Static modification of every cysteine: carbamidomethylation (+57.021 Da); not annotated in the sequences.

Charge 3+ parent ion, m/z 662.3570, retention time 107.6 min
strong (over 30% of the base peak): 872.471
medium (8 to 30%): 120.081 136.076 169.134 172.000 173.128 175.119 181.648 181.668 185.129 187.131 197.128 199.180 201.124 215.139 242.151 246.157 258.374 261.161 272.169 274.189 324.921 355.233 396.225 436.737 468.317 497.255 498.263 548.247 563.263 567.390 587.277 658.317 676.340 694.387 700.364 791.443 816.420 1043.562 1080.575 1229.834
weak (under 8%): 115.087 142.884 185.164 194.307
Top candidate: LALAVVTADCVPVLMADAR
Estimated probability: 0.90
Modified residues: only the fixed ones | Elemental formula: C86H149N23O26S2 | Mass error: +0.3 ppm | Cleavages seen: 8 of 18 | Protein match: Purine nucleoside phosphorylase Rv2149c (Rv2149c, P9WKD5) | Residues: 105-123 | Protein's organism: Mycobacterium tuberculosis | Order not shown by the fragments: L1-A2, L3-V5, T7-V11, P12-V13, M15-D17
Marked peaks: y1 at 175.119, y2 at 246.157, y5 at 563.263, y6 at 676.340, y8 at 872.471, y8(2+) at 436.737, b2 at 185.129, b5 at 468.317, b6 at 567.390, internal ALAV at 355.233

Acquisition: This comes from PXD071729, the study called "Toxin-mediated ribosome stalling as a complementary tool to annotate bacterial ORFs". The sample originates from Mycobacterium tuberculosis H37Rv. The proteins were cleaved with trypsin. Instrument | Orbitrap Eclipse.